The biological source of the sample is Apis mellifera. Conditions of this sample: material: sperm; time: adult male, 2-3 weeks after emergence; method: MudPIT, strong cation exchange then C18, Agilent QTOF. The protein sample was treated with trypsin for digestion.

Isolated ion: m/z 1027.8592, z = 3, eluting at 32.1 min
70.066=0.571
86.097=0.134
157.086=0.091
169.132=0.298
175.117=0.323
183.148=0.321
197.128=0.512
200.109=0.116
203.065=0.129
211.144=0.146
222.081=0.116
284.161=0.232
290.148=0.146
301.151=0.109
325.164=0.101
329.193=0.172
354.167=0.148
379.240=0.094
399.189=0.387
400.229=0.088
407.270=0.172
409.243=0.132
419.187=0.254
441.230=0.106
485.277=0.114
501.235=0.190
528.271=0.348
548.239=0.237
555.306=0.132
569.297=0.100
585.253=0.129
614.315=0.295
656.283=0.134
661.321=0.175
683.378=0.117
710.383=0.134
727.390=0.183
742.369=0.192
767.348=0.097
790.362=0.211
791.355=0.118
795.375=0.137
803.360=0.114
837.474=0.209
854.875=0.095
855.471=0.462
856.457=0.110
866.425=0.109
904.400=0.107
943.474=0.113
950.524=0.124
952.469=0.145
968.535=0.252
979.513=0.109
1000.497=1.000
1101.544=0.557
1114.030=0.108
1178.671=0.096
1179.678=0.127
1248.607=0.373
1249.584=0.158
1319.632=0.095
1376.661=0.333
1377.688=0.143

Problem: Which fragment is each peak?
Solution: 175.12: y1 +R | 290.15: y2 +D | 419.19: y3 +E | 548.24: y4 +E | 661.32: y5 +I | 790.36: y6 +E | 1000.50: y8 +PL | 1101.54: y9 +T | 1248.61: y10 +F | 1319.63: y11 +A | 1376.66: y12 +G | 952.47: y17^2+ | 1114.03: y20^2+ +LPL | 485.28: b5 | 614.32: b6 +E | 727.39: b7 +I | 855.47: b8 +Q | 968.54: b9 +L | 1178.67: b11 +PL | 943.47: y17-18^2+ | 710.38: b7-17 | 837.47: b8-18 | 950.52: b9-18 | 169.13: int. PV-28 | 183.15: int. LP-28 | 197.13: int. PV | 203.07: int. SD | 211.14: int. LP | 284.16: int. PVS | 301.15: int. TAQ | 399.19: int. PVSD | 407.27: int. PLPV | 441.23: int. TPLE | 585.25: int. PVSDEG | 70.07: Imm-P | 86.10: Imm-L/I | 791.36: y6 M+1 | 1179.68: b11 M+1

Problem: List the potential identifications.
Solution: IATAQEIQLPLPVSDEGAFTPLEIEEDR (99%)